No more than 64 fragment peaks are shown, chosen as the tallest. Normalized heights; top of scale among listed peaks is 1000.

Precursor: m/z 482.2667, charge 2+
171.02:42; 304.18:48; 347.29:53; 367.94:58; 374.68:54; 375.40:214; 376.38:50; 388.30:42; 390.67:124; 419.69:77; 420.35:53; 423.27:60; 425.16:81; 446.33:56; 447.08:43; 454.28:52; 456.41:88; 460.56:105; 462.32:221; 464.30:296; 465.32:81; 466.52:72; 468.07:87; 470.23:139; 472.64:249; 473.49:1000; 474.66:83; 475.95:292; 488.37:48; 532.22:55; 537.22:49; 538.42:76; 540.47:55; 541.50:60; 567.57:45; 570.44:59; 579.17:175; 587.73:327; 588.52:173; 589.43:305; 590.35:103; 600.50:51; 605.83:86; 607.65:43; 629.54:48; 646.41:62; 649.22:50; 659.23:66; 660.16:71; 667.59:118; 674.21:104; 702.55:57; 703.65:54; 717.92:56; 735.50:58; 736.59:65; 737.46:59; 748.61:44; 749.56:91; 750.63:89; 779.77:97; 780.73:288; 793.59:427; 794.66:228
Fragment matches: [(304.18, "y(2) +ER"), (488.37, "y(4) +LA"), (589.43, "y(5) +T"), (736.59, "y(6) +F"), (793.59, "y(7) +G"), (375.40, "y(3) or b(4)"), (473.49, "precursor-H2O++"), (590.35, "y(5) 13C"), (794.66, "y(7) 13C")]
Putative peptide: GLGFTLAER
Estimated confidence: confident
Mods: none
Calculated mass: 962.5185 Da
Precursor error: +0.3 ppm
Bonds covered: 5 of 8
Neutral mass: 962.519 Da
Residues whose order the peaks leave open: G1-L2, L6-A7, E8-R9

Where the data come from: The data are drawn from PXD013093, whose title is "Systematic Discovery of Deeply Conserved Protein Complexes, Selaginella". The biological source of the sample is Selaginella moellendorffii. Experimental condition: run type: fraction series; material: green tissue; extract: native protein extract, size exclusion chromatography; fraction: SEC fraction 12. The peptides result from digestion with trypsin. The mass spectrometer was Orbitrap Fusion Lumos. Expect fragment mass errors of up to 0.5 m/z.